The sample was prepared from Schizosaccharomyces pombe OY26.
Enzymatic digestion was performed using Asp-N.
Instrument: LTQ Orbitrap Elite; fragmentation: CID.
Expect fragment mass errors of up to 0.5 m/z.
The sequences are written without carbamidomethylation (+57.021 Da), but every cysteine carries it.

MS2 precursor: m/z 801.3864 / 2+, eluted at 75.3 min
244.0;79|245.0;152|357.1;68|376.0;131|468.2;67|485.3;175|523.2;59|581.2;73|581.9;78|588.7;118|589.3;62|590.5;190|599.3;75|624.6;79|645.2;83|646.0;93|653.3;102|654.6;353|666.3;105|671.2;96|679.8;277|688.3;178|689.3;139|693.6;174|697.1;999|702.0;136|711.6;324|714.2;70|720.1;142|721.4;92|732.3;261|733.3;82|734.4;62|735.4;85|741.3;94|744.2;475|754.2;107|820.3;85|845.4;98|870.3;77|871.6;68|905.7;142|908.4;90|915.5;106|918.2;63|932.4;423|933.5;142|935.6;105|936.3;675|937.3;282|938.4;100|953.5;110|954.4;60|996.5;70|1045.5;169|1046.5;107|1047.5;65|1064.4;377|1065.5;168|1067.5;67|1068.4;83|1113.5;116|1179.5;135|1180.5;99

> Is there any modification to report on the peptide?
Modifications to report: none.

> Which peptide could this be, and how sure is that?
DEMLSRGFKDQIY
Certainty: almost certain

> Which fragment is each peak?
666.3 -> y5 | 870.3 -> y7 | 1113.5 -> y9 | 744.2 -> y12++ | 245.0 -> b2 | 376.0 -> b3 | 732.3 -> b6 | 936.3 -> b8 | 1064.4 -> b9 | 1179.5 -> b10 | 654.6 -> b11++ | 714.2 -> b6-H2O | 918.2 -> b8-H2O | 733.3 -> b6 13C | 937.3 -> b8 13C | 1065.5 -> b9 13C | 1180.5 -> b10 13C

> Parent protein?
ATP-dependent RNA helicase eIF4A (tif1, P47943), residues 171 to 183.

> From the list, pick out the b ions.
b2, b3, b6, b8, b9, b10 and b11.